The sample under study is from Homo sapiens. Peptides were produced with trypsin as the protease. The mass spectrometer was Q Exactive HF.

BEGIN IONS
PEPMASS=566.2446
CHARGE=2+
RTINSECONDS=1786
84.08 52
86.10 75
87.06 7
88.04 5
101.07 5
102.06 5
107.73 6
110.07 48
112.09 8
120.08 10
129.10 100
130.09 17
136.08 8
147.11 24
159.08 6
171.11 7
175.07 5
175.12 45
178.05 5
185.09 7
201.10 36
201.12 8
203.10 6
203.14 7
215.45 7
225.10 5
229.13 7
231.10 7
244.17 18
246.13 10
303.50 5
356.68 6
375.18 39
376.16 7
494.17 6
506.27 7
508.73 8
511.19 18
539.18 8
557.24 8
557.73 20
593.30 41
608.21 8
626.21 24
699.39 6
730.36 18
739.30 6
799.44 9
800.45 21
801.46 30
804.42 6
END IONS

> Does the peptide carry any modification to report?
Yes. Present: dioxidation on W8.

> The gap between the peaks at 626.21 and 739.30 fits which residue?
The peaks are 113.09 apart, matching leucine or isoleucine (L/I) with residue mass 113.08.

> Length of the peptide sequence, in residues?
Length: 9 residues.

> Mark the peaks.
immonium L/I: 86.10
immonium N: 87.06
a1: 88.04
immonium H: 110.07
immonium R-NH3: 112.09
y1: 175.12
y5-H2O(2+): 356.68
y2-H2O: 375.18
y2-NH3: 376.16
y3: 506.27
y8(2+): 508.73
a5: 511.19
b5: 539.18
parent-H2O(2+): 557.24
parent-NH3(2+): 557.73
y4: 593.30
b6-H2O: 608.21
b6: 626.21
y5: 730.36
b7: 739.30

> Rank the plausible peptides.
DGNDHSLW[+31.9898]R
How sure: probable, 90%